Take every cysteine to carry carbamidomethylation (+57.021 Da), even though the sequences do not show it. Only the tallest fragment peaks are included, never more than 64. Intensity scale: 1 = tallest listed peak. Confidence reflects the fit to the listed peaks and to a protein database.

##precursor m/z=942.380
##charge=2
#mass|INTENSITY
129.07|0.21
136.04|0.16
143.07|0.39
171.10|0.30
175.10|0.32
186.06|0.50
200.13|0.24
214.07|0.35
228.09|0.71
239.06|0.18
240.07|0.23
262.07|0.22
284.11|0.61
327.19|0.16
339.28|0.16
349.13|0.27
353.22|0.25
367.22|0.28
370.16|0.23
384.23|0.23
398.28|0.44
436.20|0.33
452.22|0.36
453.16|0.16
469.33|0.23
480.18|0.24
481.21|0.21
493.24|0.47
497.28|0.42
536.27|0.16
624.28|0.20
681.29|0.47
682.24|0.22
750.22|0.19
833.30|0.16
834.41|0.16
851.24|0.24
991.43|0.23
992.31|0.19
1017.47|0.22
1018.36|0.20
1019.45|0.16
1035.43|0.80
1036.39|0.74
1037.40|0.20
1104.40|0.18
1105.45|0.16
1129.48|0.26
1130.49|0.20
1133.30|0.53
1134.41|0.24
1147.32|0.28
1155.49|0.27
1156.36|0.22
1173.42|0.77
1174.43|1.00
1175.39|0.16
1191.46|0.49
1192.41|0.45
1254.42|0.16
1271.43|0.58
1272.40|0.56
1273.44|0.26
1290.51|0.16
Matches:
* GLLNVSS[Phospho]PSTS[Phospho]GMGSSSR: 0.70
* GLLNVS[Phospho]SPSTS[Phospho]GMGSSSR: 0.15
* GLLNVSS[Phospho]PST[Phospho]SGMGSSSR: 0.05
Same sequence; the site is what is uncertain.
Protein: Protein REVEILLE 8 (RVE8, Q8RWU3)
Protein positions: 176-193
Species: Arabidopsis thaliana
Neutral mass: 1882.745 Da
Explained peaks, taking the likeliest candidate: 175.10: y1, 262.07: y2, 349.13: y3, 436.20: y4, 493.24: y5, 624.28: y6, 681.29: y7, 1036.39: y10, 1133.30: y11, 171.10: b2, 284.11: b3, 398.28: b4, 497.28: b5, 750.22: y8-H3PO4, 1035.43: y11-H3PO4, 480.18: b5-NH3, 143.07: a2, 370.16: a4, 469.33: a5, 682.24: y7 isotope, 1037.40: y10 isotope, 1134.41: y11 isotope

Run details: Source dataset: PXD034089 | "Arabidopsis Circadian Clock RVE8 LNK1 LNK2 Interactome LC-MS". The analysed material came from Arabidopsis thaliana. Experimental condition: material: seedlings; medium: half-strength Murashige and Skoog agar with 1% sucrose; setting: 12 h light:12 h dark, 22 °C. The data come from Orbitrap Fusion Lumos. Fragment tolerance: 0.5 m/z.